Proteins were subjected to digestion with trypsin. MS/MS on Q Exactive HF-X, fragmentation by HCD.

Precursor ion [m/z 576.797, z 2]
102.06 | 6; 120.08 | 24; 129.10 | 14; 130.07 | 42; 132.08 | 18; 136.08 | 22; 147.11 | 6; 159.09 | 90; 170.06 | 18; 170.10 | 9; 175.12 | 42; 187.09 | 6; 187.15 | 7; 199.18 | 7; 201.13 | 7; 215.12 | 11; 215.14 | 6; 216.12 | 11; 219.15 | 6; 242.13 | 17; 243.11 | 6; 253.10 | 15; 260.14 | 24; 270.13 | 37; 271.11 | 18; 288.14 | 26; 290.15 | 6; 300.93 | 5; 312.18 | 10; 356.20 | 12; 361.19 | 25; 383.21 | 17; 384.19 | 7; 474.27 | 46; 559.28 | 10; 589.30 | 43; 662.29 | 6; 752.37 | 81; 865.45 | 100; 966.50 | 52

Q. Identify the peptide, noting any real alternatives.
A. WTLYDLADR
Est. probability: 0.99

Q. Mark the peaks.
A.
| m/z | ion |
|---|---|
| 175.12 | y1 |
| 290.15 | y2 |
| 361.19 | y3 |
| 474.27 | y4 |
| 589.30 | y5 |
| 752.37 | y6 |
| 865.45 | y7 |
| 966.50 | y8 |
| 288.14 | b2 |
| 270.13 | b2-H2O |
| 383.21 | b3-H2O |
| 260.14 | a2 |
| 187.15 | internal TL-CO |
| 215.14 | internal TL |
| 136.08 | imm(Y) |
| 159.09 | imm(W) |

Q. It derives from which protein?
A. Glutamate decarboxylase (CKN69_11410, A0A2R8A1L6, Carnobacterium divergens), residues 388 to 396 (other genes whose proteins hold it: 2).

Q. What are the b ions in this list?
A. b2.

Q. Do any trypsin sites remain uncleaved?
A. None.